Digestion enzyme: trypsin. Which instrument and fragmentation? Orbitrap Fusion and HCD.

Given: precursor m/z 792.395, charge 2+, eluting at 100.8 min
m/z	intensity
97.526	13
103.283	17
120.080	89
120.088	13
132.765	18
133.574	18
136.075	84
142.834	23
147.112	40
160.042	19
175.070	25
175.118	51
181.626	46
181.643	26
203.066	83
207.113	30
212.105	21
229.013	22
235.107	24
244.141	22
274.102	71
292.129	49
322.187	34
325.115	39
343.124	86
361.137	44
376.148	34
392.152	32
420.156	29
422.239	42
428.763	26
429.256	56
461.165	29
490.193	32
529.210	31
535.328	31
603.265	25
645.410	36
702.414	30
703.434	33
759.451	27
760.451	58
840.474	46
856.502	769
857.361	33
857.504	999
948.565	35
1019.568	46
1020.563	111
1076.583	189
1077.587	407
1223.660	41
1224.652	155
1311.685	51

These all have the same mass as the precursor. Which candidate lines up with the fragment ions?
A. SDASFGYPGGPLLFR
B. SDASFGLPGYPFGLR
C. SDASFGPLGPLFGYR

Option A. Matched b and y ions by option: 12 for A, 7 for B and 7 for C.

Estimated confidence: firm
Ion assignments:
Imm-F: 120.080
Imm-Y: 136.075
a2: 175.070
y1: 175.118
b2: 203.066
b3: 274.102
int. SFG: 292.129
y2: 322.187
b4-H2O: 343.124
b4: 361.137
int. PGGPL: 422.239
y8++: 428.763
b5-H2O: 490.193
y5: 645.410
y7: 759.451
y8: 856.502
y9: 1019.568
y10: 1076.583
y11: 1223.660